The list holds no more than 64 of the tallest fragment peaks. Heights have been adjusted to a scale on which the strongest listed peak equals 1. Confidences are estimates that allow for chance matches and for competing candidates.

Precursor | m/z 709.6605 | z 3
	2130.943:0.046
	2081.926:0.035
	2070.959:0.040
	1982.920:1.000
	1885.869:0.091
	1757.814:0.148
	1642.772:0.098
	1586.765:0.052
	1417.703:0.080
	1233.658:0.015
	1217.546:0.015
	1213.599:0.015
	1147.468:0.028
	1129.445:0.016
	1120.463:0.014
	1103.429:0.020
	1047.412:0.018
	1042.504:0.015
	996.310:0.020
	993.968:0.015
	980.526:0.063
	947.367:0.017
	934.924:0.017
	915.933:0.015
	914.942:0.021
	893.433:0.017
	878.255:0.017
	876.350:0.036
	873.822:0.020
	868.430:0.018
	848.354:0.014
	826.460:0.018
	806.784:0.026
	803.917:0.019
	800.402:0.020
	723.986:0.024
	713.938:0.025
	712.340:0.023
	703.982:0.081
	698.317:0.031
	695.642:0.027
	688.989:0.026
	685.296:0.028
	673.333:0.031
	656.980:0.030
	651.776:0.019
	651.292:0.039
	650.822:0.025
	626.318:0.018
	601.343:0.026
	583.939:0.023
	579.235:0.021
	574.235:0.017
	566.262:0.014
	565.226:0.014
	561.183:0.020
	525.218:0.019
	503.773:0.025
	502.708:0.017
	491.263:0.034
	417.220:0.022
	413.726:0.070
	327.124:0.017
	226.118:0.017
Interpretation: GSPGADGPAGSPGTPGPQGIAGQR plus a potassium ion in place of a proton (+37.956 Da), site not determined (toss-up)
Ions assigned: 226.118 internal PQ, 413.726 y8²⁺, 601.343 y6, 703.982 parent-NH3³⁺, 826.460 y8, 914.942 y20²⁺, 934.924 y21-NH3²⁺, 980.526 y10, 1129.445 b14-H2O, 1147.468 b14, 1757.814 y19, 1885.869 y21, 1982.920 y22

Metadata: Source species: Mus musculus. The sample: material: sperm from caudal epididymis; time: 8 weeks old; multiplexed genotypes: Tmem232 knockout and wild type. The enzyme used for digestion was trypsin. Data were collected on timsTOF Pro. Multiply charged fragments may be listed at their singly charged m/z, since the data were charge-deconvoluted.